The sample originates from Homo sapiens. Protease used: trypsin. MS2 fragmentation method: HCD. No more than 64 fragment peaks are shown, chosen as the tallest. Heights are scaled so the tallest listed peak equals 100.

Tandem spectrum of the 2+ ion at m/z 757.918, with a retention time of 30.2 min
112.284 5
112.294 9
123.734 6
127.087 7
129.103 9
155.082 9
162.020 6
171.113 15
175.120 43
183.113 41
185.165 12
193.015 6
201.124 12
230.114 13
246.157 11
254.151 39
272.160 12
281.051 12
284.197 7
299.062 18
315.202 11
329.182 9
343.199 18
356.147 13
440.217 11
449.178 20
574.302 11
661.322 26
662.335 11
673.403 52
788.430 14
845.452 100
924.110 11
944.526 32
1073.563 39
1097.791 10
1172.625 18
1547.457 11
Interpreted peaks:
ion	m/z
int. AV	171.113
y(1)	175.120
b(2)-H2O	183.113
b(2)	201.124
int. SAA	230.114
b(3)-H2O	254.151
b(3)	272.160
a(4)	315.202
int. SAAV	329.182
b(4)	343.199
y(6)	673.403
y(7)	788.430
y(8)	845.452
y(9)	944.526
y(10)	1073.563
y(11)	1172.625
Potential peptides:
1. LSAAVEVGDAAEVKR	fairly confident
Modifications: none
Molecular formula: C64H111N19O23
Monoisotopic mass: 1513.8100 Da
Bond coverage: 9 of 14
Source protein: DNA polymerase epsilon catalytic subunit A (POLE, Q07864)
Protein positions: 779-793
Species: Homo sapiens